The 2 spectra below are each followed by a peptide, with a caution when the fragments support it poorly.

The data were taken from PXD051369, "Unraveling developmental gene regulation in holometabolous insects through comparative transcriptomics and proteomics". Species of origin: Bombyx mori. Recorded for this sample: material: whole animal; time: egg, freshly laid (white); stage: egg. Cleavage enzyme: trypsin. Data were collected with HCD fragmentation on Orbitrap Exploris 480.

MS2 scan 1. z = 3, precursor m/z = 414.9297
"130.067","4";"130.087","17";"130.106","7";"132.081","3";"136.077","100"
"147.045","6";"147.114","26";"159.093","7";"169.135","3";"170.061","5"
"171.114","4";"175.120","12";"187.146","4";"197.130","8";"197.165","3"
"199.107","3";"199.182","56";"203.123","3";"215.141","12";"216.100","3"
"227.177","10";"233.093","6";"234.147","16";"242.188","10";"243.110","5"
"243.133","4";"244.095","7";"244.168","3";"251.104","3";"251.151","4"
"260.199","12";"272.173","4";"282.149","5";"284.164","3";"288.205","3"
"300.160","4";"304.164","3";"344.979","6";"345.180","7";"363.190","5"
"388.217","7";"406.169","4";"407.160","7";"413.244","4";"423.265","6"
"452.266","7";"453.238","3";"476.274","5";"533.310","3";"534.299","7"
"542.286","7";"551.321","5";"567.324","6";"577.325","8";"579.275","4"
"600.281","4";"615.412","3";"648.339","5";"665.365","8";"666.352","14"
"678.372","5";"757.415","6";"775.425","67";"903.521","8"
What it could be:
- LIIKPTTLESK 0.75
Peak assignments: 130.09 (y(1)-17), 147.11 (y(1)), 187.15 (internal TL-28), 197.13 (internal TL-18), 199.18 (a(2)), 215.14 (internal TL), 227.18 (b(2)), 234.15 (y(2)), 242.19 (internal IK), 282.15 (internal PTT-18), 300.16 (internal PTT), 345.18 (y(3)-18), 363.19 (y(3)), 388.22 (y(7)^2), 413.24 (internal PTTL), 452.27 (y(8)^2), 476.27 (y(4)), 542.29 (internal PTTLE), 577.33 (y(5)), 678.37 (y(6)), 757.42 (y(7)-18), 775.43 (y(7)), 903.52 (y(8))

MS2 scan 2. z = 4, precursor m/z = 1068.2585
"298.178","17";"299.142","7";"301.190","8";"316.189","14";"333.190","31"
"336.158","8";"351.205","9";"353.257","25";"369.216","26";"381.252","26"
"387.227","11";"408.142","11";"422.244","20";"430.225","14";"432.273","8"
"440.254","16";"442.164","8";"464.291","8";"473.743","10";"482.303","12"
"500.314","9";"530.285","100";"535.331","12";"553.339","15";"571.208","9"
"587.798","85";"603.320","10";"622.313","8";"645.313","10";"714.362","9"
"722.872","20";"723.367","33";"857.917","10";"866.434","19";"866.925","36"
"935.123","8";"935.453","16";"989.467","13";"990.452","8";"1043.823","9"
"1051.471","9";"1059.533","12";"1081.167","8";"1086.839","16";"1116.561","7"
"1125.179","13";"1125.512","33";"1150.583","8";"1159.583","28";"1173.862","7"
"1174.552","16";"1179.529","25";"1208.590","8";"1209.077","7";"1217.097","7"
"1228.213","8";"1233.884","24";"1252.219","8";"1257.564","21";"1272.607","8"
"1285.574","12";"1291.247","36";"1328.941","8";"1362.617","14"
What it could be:
- ALTITAYYDEYYNQQNSGILTDATDRN[Deamidated]DLSPNSETRR 0.75
- ALTITAYYDEYYNQQN[Deamidated]SGILTDATDRNDLSPNSETRR 0.15
Peak assignments, taking the likeliest candidate: 298.18 (internal LSP), 316.19 (internal TIT), 336.16 (internal TAY), 381.25 (b(4)-18), 387.23 (internal TITA), 408.14 (internal YDE), 430.23 (y(7)^2), 432.27 (y(3)), 442.16 (internal YYD), 473.74 (y(8)^2), 482.30 (b(5)-18), 500.31 (b(5)), 530.29 (y(9)^2), 553.34 (b(6)-18), 571.21 (internal YYDE), 587.80 (y(10)^2), 645.31 (y(11)^2), 714.36 (y(12)-18^2), 723.37 (y(12)^2), 857.92 (y(15)-18^2), 866.93 (y(15)^2), 935.12 (y(25)^3), 935.45 (y(25)^3 13C), 989.47 (y(26)^3), 1043.82 (y(27)^3), 1086.84 (y(28)^3), 1116.56 (y(20)^2), 1125.18 (y(29)^3), 1125.51 (y(29)^3 13C), 1179.53 (y(30)^3), 1208.59 (y(22)-17^2), 1217.10 (y(22)^2), 1233.88 (y(31)^3), 1257.56 (y(32)^3), 1272.61 (y(11)-17), 1291.25 (y(33)^3), 1328.94 (y(34)^3), 1362.62 (y(35)^3)